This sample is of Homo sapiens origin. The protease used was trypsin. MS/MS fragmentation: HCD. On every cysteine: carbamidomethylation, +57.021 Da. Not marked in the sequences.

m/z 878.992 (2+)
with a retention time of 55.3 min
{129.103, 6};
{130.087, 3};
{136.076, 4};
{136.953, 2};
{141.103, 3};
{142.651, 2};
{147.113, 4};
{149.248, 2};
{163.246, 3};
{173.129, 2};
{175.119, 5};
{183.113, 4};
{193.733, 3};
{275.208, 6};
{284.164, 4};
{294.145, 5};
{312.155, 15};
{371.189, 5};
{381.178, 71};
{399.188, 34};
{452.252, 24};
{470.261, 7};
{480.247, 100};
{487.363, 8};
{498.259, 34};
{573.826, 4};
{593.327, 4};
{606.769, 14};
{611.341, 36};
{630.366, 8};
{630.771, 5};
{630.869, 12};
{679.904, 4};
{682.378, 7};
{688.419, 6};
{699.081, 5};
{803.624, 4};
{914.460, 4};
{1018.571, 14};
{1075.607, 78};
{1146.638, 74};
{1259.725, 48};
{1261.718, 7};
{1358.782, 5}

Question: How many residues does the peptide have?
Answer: It has 17 residues.

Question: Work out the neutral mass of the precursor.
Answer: The expression (m/z − 1.00728) × 2 evaluates to 1755.969 Da.

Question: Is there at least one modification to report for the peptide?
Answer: Yes, the peptide has cyclisation to pyroglutamate on the N-terminus.

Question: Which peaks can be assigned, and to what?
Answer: 147.113 y(1), 275.208 y(2), 487.363 y(4), 1018.571 y(9), 1075.607 y(10), 1146.638 y(11), 573.826 y(11)^2+, 1259.725 y(12), 630.366 y(12)^2+, 1358.782 y(13), 679.904 y(13)^2+, 312.155 b(3), 399.188 b(4), 498.259 b(5), 611.341 b(6), 682.378 b(7), 129.103 y(1)-H2O, 130.087 y(1)-NH3, 294.145 b(3)-H2O, 381.178 b(4)-H2O, 480.247 b(5)-H2O, 593.327 b(6)-H2O, 284.164 a(3), 470.261 a(5), 630.869 y(12)^2+ iso1

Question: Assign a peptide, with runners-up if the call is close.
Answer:
#1 [-17.0265]-QSISVLAGSTVEDVLKK | near certain, 99%

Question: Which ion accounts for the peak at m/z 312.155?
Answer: m/z 312.155 is identified as b(3), representing the first 3 residues (QSI), charge 1+.

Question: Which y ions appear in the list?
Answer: y1, y2, y4, y9, y10, y11, y12 and y13.